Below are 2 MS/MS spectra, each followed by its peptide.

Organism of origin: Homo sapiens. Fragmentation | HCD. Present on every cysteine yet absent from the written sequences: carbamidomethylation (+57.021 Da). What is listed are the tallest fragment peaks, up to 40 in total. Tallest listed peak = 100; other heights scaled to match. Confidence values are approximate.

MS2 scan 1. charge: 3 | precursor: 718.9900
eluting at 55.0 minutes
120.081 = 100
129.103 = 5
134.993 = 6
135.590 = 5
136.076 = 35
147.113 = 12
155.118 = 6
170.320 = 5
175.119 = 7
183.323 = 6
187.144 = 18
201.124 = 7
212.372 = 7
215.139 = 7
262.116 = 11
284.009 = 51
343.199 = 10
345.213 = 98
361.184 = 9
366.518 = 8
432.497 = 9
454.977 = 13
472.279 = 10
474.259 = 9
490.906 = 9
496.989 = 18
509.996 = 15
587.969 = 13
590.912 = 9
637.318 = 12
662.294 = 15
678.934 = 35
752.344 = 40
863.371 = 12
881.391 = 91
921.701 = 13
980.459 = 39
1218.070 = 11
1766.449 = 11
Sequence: TLQFMYDEFVEDYEPTK 99%
Modified residues: none; Explained intensity: 60%
Annotation:
147.113: y1
345.213: y3
474.259: y4
637.318: y5
752.344: y6
881.391: y7
980.459: y8
215.139: b2
343.199: b3
129.103: y1-H2O
187.144: a2
120.081: immonium F
136.076: immonium Y

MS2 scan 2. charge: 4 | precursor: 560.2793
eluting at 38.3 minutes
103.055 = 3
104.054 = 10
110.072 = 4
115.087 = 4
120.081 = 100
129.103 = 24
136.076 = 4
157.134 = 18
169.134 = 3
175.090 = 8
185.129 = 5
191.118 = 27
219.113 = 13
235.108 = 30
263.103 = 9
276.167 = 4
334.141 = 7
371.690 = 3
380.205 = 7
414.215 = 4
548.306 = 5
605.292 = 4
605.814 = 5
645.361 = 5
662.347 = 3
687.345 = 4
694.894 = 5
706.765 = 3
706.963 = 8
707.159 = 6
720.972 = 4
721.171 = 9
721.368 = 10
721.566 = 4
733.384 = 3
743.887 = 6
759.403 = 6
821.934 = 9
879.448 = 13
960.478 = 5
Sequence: FADFDGVLYHISNPNGDKTK 99%
Modified residues: none; Explained intensity: 71%; Source protein: Actin-related protein 2/3 complex subunit 2 (ARPC2, O15144)
Annotation:
548.306: y5
662.347: y6
759.403: y7
380.205: y7^2
960.478: y9
605.814: y11^2
687.345: y12^2
743.887: y13^2
821.934: y15^2
879.448: y16^2
219.113: b2
334.141: b3
129.103: y1-H2O
371.690: y7-NH3^2
191.118: a2
235.108: int(DF-CO)
263.103: int(DF)
414.215: int(LYH)
110.072: immonium H
120.081: immonium F
136.076: immonium Y